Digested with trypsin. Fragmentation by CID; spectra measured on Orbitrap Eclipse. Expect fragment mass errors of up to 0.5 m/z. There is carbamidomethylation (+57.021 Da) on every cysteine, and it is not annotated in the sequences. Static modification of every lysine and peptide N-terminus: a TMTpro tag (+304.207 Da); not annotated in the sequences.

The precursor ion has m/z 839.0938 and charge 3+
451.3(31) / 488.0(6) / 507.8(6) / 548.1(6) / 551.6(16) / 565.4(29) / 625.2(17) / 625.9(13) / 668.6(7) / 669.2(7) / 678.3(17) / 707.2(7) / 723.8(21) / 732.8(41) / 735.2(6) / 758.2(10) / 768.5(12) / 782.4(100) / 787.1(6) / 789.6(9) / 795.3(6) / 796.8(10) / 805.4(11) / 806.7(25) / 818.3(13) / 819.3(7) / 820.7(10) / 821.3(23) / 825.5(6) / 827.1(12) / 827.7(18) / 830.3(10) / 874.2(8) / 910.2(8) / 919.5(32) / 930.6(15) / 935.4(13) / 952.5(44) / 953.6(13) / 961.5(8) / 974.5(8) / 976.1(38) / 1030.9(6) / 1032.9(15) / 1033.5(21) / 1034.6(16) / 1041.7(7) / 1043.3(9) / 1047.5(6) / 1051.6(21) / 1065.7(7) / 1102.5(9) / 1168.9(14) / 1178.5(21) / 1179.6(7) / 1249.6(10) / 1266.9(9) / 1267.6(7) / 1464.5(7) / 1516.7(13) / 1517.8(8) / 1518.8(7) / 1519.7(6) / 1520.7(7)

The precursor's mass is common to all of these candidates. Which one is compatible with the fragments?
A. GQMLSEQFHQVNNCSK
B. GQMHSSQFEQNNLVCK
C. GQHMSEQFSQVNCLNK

Best fit: C
Number of matched b and y ions: 4 for A, 10 for B and 22 for C.

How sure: 0.99
Labelled peaks: {"451.3": "y1", "565.4": "y2", "732.8": "b10^2", "782.4": "b11^2", "827.1": "y11-H2O^2", "919.5": "b13^2", "952.5": "y5", "953.6": "y5 M+1", "974.5": "b6", "976.1": "b14^2", "1032.9": "b15^2", "1051.6": "y6", "1102.5": "b7", "1249.6": "b8"}